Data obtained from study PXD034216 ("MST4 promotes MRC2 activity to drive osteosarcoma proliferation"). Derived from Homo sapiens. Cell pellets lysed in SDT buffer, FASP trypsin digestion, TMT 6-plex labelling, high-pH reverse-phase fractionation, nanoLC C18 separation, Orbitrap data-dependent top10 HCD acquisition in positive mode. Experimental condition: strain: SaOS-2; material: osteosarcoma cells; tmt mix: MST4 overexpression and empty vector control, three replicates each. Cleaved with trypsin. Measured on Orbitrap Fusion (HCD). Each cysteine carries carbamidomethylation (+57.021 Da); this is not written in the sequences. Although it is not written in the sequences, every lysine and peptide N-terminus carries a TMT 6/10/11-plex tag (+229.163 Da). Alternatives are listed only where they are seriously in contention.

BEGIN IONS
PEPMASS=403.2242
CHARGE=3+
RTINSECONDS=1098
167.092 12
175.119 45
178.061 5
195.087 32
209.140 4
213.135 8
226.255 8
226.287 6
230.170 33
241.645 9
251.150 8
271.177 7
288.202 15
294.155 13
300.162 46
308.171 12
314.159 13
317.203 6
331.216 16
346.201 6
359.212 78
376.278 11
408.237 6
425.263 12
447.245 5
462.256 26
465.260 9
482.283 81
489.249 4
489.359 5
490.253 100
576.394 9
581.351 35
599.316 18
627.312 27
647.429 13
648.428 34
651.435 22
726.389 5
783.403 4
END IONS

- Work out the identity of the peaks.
  167.092 int(GH-CO), 175.119 y1+, 195.087 int(GH), 213.135 y3++, 230.170 tag ion, 241.645 y4++, 251.150 int(HL), 271.177 y2-NH3+, 288.202 y2+, 294.155 int(HVG), 308.171 int(GHL), 314.159 b3++, 331.216 a1+, 359.212 b1+, 408.237 y3-NH3+, 425.263 y3+, 462.256 a2+, 465.260 y4-NH3+, 482.283 y4+, 490.253 b2+, 581.351 y5+, 599.316 a3+, 627.312 b3+, 783.403 b5+

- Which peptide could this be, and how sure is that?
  {"EMHVGHLR": "99%"}